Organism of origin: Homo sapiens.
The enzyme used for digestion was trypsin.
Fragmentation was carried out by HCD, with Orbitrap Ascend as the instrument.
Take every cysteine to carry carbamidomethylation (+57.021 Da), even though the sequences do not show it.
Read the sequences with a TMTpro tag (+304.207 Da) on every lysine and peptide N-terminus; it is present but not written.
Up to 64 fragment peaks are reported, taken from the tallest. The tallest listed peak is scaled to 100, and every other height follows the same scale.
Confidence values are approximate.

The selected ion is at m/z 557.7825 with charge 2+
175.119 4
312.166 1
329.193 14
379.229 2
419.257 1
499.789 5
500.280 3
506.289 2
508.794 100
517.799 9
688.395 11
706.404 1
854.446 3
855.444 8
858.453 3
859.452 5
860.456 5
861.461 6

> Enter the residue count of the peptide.
Residue count: 7.

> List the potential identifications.
NSIS[Phospho]PGR
Reliability: 0.98

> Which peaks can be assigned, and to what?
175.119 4 y1
312.166 1 y3-NH3
329.193 14 y3
379.229 2 ?
419.257 1 b1
499.789 5 ?
500.280 3 ?
506.289 2 b2
508.794 100 parent-H3PO4 2+
517.799 9 ?
688.395 11 b4-H3PO4
706.404 1 ?
854.446 3 ?
855.444 8 ?
858.453 3 ?
859.452 5 ?
860.456 5 ?
861.461 6 ?